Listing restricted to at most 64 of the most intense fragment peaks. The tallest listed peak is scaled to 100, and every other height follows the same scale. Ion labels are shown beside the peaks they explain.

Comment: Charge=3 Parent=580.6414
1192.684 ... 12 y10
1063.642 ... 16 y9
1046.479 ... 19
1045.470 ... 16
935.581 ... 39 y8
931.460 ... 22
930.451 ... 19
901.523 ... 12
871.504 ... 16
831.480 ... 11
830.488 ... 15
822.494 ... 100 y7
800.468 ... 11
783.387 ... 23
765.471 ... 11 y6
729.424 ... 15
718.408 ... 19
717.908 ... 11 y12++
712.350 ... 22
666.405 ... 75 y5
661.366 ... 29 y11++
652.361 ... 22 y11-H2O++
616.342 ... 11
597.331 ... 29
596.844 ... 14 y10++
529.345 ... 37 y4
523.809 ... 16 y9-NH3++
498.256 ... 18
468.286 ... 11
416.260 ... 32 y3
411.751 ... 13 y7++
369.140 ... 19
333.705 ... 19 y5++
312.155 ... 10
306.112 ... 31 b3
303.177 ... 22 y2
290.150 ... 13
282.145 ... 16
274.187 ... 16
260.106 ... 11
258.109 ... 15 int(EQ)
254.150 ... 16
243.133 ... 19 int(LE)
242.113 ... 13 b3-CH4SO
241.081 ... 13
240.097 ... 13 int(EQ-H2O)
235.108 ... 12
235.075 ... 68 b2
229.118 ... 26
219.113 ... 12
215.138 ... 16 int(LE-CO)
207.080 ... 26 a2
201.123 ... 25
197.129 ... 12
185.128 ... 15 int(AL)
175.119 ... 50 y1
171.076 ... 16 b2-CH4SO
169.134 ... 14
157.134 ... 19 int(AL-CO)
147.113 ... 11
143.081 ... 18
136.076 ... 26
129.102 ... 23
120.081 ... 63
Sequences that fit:
1. M[Oxidation]SALEEQLGVHLIQR, probability 99%
Modified residues: oxidation on M1
Chemical formula: C74H126N22O24S
Calculated mass: 1738.9036 Da
Mass error: -0.7 ppm
Bonds covered: 13 of 14
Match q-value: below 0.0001
Measured neutral mass: 1738.902 Da
Order not fixed by the main ion series: M1-S2

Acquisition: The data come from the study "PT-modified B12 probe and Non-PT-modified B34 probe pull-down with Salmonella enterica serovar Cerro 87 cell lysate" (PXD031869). Organism: Salmonella enterica subsp. enterica serovar Cerro. The peptides result from digestion with trypsin. Note that the instrument was Q Exactive.